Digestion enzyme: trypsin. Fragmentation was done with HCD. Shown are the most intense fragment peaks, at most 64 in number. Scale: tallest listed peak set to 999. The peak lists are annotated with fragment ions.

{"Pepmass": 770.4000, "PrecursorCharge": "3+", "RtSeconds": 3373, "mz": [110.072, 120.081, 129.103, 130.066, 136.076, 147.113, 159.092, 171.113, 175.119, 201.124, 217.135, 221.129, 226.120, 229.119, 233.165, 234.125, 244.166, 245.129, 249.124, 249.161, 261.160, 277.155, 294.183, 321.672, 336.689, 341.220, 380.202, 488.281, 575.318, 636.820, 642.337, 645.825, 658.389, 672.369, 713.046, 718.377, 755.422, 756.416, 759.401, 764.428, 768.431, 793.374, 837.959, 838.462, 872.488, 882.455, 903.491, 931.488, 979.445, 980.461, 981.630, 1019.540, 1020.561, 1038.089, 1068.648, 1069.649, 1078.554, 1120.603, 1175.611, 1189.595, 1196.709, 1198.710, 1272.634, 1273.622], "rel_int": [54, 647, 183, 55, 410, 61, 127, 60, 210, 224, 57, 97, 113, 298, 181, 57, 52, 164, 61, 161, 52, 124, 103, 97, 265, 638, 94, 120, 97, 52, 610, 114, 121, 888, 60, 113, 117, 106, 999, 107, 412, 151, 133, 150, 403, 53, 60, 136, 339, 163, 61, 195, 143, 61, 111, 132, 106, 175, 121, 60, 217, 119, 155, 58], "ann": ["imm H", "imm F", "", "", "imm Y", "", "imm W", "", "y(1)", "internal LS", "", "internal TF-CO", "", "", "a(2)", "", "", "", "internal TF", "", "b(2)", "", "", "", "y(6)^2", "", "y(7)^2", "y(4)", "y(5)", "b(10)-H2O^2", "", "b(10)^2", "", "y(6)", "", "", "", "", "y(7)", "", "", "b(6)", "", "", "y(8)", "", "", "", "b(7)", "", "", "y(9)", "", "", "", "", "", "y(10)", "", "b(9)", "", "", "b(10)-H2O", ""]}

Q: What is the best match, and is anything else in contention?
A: FLTYHMWPLTFLSPSELAR
Reliability: 99%
Alternatives: none

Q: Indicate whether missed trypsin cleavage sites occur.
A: None.

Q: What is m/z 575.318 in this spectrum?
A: m/z 575.318: y(5), the last 5 residues (SELAR), charge 1+.

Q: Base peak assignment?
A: Peak m/z 759.401 -> y(7): the last 7 residues (SPSELAR), charge 1+.